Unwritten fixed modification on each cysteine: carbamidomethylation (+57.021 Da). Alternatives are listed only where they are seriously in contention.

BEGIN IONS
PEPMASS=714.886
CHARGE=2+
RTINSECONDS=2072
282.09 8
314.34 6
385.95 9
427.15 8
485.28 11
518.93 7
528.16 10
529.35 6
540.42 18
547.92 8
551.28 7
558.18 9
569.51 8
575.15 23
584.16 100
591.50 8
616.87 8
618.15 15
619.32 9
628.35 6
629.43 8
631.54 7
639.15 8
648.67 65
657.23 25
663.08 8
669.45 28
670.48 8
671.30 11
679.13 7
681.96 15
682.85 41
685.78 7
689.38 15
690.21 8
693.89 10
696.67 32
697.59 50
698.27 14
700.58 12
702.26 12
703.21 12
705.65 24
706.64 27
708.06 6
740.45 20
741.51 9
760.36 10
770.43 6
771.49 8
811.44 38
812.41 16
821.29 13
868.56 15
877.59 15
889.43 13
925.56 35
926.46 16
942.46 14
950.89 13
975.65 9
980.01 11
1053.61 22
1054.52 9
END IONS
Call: GARAAIEAAGGKIED
Certainty: near certain, 99%
Modified residues: none
Chemical formula: C59H101N19O22
Theoretical neutral mass: 1427.7369 Da
Backbone bonds with an ion: 10 of 14
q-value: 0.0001
Neutral mass: 1427.757 Da
Peaks accounted for: y(7) 689.38 | y(8) 760.36 | y(9) 889.43 | b(5) 427.15 | b(6) 540.42 | b(7) 669.45 | b(8) 740.45 | b(9) 811.44 | b(10) 868.56 | b(11) 925.56 | b(12) 1053.61 | b(13)++ 584.16 | b(14)++ 648.67 | b(7) M+1 670.48 | y(7) M+1 690.21 | b(8) M+1 741.51 | b(9) M+1 812.41 | b(11) M+1 926.46 | b(12) M+1 1054.52

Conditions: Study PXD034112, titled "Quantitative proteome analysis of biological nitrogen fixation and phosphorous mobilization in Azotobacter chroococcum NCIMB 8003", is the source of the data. Recorded for this sample: organism: Azotobacter chroococcum; strain: NCIMB 8003; material: cells. Proteolysis was carried out with trypsin. Instrument used: Orbitrap Fusion. Fragmentation used: CID. Fragment masses are of low resolution, good to about 0.5 m/z.